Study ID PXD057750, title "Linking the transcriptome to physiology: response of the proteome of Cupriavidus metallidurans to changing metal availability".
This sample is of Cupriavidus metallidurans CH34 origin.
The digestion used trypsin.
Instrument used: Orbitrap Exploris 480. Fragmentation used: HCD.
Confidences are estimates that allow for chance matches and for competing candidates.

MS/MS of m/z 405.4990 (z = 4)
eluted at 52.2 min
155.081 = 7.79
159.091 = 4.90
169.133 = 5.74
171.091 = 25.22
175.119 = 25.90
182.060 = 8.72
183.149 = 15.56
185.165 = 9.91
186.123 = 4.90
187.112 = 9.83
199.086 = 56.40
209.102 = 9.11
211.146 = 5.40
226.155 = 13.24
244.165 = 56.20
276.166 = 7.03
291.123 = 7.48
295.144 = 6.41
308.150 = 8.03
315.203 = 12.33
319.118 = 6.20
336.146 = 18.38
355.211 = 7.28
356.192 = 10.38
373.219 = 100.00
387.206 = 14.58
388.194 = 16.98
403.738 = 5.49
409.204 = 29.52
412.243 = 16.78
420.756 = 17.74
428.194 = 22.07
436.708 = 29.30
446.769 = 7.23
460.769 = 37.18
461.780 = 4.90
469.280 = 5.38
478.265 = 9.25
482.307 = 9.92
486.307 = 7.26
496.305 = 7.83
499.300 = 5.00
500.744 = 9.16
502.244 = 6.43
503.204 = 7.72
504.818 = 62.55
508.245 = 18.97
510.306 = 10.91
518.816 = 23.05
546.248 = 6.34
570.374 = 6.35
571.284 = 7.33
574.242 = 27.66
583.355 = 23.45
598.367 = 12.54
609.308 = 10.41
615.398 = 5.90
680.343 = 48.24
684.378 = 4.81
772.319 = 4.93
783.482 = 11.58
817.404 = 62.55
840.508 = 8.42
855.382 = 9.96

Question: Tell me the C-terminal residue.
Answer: R (arginine).

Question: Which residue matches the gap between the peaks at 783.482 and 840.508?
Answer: For a gap of 57.026, the match is glycine (G), with residue mass 57.021.

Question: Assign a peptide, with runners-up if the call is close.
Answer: RTGAIVK[Carbamidomethyl]GPVPLPTR
Certainty: probable

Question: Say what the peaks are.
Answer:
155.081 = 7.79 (unassigned)
159.091 = 4.90 (unassigned)
169.133 = 5.74 (unassigned)
171.091 = 25.22 (unassigned)
175.119 = 25.90 (y1)
182.060 = 8.72 (unassigned)
183.149 = 15.56 (unassigned)
185.165 = 9.91 (unassigned)
186.123 = 4.90 (unassigned)
187.112 = 9.83 (y3²⁺)
199.086 = 56.40 (unassigned)
209.102 = 9.11 (unassigned)
211.146 = 5.40 (unassigned)
226.155 = 13.24 (unassigned)
244.165 = 56.20 (unassigned)
276.166 = 7.03 (y2)
291.123 = 7.48 (unassigned)
295.144 = 6.41 (unassigned)
308.150 = 8.03 (unassigned)
315.203 = 12.33 (unassigned)
319.118 = 6.20 (unassigned)
336.146 = 18.38 (unassigned)
355.211 = 7.28 (y3-H2O)
356.192 = 10.38 (y3-NH3)
373.219 = 100.00 (y3)
387.206 = 14.58 (unassigned)
388.194 = 16.98 (unassigned)
403.738 = 5.49 (unassigned)
409.204 = 29.52 (unassigned)
412.243 = 16.78 (b8-NH3²⁺)
420.756 = 17.74 (b8²⁺)
428.194 = 22.07 (unassigned)
436.708 = 29.30 (unassigned)
446.769 = 7.23 (unassigned)
460.769 = 37.18 (b9-NH3²⁺)
461.780 = 4.90 (unassigned)
469.280 = 5.38 (b9²⁺)
478.265 = 9.25 (unassigned)
482.307 = 9.92 (unassigned)
486.307 = 7.26 (y4)
496.305 = 7.83 (unassigned)
499.300 = 5.00 (b5)
500.744 = 9.16 (unassigned)
502.244 = 6.43 (unassigned)
503.204 = 7.72 (unassigned)
504.818 = 62.55 (unassigned)
508.245 = 18.97 (unassigned)
510.306 = 10.91 (b10-NH3²⁺)
518.816 = 23.05 (b10²⁺)
546.248 = 6.34 (unassigned)
570.374 = 6.35 (a6)
571.284 = 7.33 (unassigned)
574.242 = 27.66 (unassigned)
583.355 = 23.45 (y5)
598.367 = 12.54 (b6)
609.308 = 10.41 (unassigned)
615.398 = 5.90 (unassigned)
680.343 = 48.24 (unassigned)
684.378 = 4.81 (unassigned)
772.319 = 4.93 (unassigned)
783.482 = 11.58 (b7)
817.404 = 62.55 (unassigned)
840.508 = 8.42 (b8)
855.382 = 9.96 (unassigned)

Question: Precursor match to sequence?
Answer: Calculation gives m/z 405.4992, hence an error of -0.6 ppm.